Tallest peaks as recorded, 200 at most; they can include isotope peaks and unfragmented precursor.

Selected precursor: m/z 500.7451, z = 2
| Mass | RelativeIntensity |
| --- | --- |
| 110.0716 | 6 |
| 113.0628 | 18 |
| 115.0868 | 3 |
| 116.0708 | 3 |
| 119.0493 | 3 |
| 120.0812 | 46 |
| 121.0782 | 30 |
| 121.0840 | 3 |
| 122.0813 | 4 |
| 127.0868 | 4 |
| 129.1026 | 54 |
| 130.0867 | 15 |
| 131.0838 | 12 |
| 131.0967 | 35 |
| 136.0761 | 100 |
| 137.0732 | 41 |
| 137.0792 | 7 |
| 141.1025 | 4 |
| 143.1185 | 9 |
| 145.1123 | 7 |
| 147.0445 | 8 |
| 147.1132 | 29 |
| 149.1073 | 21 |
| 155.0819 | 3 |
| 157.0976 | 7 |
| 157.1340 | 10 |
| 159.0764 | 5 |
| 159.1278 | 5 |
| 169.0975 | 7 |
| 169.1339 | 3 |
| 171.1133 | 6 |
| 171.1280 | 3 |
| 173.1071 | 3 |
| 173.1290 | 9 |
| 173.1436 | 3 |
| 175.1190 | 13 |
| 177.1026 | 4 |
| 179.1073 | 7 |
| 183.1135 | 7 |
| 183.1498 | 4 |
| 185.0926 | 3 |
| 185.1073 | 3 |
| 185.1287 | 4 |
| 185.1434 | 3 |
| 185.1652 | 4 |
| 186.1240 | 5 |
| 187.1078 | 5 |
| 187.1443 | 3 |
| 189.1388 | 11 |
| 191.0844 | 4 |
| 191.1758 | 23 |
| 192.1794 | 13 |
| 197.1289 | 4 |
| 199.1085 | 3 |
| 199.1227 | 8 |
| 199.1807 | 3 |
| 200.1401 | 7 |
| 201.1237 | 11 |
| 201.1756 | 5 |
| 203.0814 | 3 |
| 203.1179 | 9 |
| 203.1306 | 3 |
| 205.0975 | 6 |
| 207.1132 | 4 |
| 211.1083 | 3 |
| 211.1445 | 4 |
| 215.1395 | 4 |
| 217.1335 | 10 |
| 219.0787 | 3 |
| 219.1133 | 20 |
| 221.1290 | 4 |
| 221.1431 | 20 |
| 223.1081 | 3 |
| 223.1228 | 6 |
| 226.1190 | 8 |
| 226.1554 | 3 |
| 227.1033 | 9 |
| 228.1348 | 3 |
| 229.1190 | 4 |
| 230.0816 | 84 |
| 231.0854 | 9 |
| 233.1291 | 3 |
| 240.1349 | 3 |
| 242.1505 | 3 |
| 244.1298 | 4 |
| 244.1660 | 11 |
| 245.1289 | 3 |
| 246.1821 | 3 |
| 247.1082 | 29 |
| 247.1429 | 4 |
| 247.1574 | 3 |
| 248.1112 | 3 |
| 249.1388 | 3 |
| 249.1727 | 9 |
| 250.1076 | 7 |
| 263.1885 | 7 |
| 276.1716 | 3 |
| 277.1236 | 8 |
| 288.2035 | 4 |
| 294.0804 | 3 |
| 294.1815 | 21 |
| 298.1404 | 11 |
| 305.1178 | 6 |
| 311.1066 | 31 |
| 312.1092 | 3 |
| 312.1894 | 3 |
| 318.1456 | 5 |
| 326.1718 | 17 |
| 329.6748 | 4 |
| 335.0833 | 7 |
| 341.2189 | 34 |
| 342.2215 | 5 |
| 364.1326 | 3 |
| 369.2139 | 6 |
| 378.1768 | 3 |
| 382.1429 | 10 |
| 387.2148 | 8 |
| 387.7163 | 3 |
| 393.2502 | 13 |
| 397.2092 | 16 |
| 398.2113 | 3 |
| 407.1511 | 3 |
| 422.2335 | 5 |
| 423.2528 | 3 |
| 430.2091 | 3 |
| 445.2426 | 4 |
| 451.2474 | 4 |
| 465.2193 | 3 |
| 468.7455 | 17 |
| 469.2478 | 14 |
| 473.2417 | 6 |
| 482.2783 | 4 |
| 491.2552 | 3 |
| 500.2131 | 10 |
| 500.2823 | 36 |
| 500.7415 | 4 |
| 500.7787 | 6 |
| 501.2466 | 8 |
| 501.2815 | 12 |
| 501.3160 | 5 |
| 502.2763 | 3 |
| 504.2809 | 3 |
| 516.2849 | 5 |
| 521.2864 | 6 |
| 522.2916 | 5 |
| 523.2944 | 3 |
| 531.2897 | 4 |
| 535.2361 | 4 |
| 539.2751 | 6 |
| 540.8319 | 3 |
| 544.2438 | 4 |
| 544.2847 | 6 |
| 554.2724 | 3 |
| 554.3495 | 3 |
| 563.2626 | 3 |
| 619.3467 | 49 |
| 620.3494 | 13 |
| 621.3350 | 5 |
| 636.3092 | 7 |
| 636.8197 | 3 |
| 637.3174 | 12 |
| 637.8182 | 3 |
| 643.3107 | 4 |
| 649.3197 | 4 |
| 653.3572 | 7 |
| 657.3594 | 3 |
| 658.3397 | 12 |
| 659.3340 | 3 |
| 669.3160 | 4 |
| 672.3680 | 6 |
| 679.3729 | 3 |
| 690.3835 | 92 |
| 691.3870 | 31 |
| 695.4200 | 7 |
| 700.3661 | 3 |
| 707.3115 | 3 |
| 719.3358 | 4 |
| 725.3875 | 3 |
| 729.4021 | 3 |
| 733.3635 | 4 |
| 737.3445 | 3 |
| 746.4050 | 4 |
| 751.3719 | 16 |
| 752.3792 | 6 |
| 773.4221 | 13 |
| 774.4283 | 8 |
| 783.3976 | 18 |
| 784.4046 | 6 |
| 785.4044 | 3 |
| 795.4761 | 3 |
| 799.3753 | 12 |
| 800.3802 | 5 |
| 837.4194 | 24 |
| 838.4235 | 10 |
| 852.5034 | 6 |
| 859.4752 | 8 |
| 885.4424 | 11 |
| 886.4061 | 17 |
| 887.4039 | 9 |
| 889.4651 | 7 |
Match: YM[+15.9949]APEVFK
Match confidence: high, 99%
Alternatives: none found
Modified residues: oxidation on M2; Matched intensity: 38%; From protein: Serine/threonine-protein kinase VIK (VIK, Q9XI87); Protein's organism: Arabidopsis thaliana
Labelled peaks:
m/z 120.0812: imm. F
m/z 121.0840: imm. F 13C
m/z 129.1026: y1-H2O
m/z 130.0867: y1-NH3
m/z 136.0761: imm. Y
m/z 137.0792: imm. Y 13C
m/z 147.1132: y1
m/z 247.1082: b2-CH4SO
m/z 248.1112: b2-CH4SO 13C
m/z 276.1716: y2-H2O
m/z 294.1815: y2
m/z 298.1404: internal-APE
m/z 311.1066: b2
m/z 312.1092: b2 13C
m/z 318.1456: b3-CH4SO
m/z 326.1718: internal-PEV
m/z 364.1326: b3-H2O
m/z 382.1429: b3
m/z 393.2502: y3
m/z 397.2092: internal-APEV
m/z 398.2113: internal-APEV 13C
m/z 468.7455: precursor-CH4SO++
m/z 469.2478: precursor-CH4SO++ 13C
m/z 473.2417: internal-PEVF
m/z 500.7415: precursor++
m/z 504.2809: y4-H2O
m/z 544.2438: b5-CH4SO
m/z 619.3467: y5
m/z 620.3494: y5 13C
m/z 643.3107: b6-CH4SO
m/z 672.3680: y6-H2O
m/z 690.3835: y6
m/z 691.3870: y6 13C
m/z 707.3115: b6
m/z 773.4221: y7-CH4SO
m/z 774.4283: y7-CH4SO 13C
m/z 837.4194: y7
m/z 838.4235: y7 13C

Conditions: Material from Arabidopsis thaliana was analysed. These spectra were measured on Orbitrap Fusion Lumos.